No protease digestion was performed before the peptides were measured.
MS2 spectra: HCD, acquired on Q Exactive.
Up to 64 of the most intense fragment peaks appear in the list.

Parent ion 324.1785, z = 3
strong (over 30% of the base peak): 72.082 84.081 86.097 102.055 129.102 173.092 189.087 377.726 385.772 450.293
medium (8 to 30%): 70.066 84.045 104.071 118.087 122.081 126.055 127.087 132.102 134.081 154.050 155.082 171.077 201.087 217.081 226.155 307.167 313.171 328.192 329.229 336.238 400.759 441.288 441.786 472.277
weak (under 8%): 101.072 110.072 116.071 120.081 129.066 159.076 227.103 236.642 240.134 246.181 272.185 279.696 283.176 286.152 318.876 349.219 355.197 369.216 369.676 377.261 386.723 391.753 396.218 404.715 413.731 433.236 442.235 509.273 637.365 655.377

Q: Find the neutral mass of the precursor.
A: That works out to 969.514 Da: (m/z − 1.00728) × 3.

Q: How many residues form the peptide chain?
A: Its length is 9 residues.

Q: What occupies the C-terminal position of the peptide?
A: Valine, i.e. V.

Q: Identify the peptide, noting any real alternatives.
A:
- SEGPKPEKV - secure

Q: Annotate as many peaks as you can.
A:
mz,ion
118.09,y1
246.18,y2
472.28,y4
236.64,y4 2+
349.22,y6 2+
377.73,y7 2+
217.08,b2
369.22,y7-NH3 2+
189.09,a2
283.18,internal GPK
355.20,internal KPE
70.07,imm. P
72.08,imm. V
84.05,imm. E-H2O
84.08,imm. K-NH3
102.06,imm. E